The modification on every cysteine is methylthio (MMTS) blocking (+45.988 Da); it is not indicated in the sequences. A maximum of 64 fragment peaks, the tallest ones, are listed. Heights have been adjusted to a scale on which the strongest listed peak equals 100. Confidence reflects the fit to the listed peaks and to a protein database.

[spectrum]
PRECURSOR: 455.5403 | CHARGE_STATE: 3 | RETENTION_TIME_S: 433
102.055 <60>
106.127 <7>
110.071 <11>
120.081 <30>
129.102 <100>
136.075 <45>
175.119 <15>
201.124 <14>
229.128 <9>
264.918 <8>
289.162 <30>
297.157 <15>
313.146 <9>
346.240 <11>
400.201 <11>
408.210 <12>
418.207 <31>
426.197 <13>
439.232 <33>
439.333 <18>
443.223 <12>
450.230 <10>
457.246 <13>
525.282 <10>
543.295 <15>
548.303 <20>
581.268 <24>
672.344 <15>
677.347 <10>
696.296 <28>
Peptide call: KGEQPEDYEGGR, probability 99%
Modifications: none | Chemical formula: C56H85N17O23 | Intensity explained: 43% | Neutral mass: 1363.599 Da | Residues whose order the peaks leave open: K1-Q4, P5-E6
Assigned peaks:
m/z 175.119: y1+
m/z 289.162: y3+
m/z 418.207: y4+
m/z 581.268: y5+
m/z 696.296: y6+
m/z 443.223: b4+
m/z 297.157: b3-H2O+
m/z 426.197: b4-NH3+
m/z 102.055: imm. E
m/z 136.075: imm. Y

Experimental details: organism=Acipenser baerii. Proteolysis was carried out with trypsin. Analysis was carried out on Orbitrap Exploris 480.